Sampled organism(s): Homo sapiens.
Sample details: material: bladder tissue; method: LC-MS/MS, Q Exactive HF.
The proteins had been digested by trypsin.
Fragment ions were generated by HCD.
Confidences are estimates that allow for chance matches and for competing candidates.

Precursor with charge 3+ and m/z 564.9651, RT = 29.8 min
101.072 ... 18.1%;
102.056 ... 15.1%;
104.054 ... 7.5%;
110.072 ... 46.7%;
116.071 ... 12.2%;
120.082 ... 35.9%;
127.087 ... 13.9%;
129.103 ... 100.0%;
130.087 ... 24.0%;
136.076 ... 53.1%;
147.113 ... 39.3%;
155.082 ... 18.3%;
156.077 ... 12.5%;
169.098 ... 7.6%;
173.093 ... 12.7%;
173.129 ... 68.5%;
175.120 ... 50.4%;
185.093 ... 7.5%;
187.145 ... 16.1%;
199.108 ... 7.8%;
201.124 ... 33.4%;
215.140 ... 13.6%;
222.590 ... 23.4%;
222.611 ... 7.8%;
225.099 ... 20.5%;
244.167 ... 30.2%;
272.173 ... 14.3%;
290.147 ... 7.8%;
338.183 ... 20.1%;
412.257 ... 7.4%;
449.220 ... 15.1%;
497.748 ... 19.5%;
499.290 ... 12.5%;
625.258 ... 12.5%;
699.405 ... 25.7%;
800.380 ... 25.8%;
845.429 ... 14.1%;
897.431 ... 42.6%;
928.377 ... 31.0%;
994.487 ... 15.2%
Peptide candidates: {"VTIKQEPPGEDSPAPK": 0.99}
Calculated monoisotopic mass: 1691.8730 Da | Matched intensity: 51% | Source protein: Class E basic helix-loop-helix protein 41 (BHLHE41, Q9C0J9) | Protein positions: 263-278 | Observed mass: 1691.873 Da | Order not shown by the fragments: V1-T2, I3-E6, G9-D11, P13-A14
Ion assignments: imm Q at 101.072; imm E at 102.056; y1-H2O+ at 129.103; y1-NH3+ at 130.087; y1+ at 147.113; a2+ at 173.129; b2+ at 201.124; y2+ at 244.167; y4+ at 412.257; y9++ at 449.220; y10++ at 497.748; y5+ at 499.290; b6+ at 699.405; y8+ at 800.380; y9+ at 897.431; y10+ at 994.487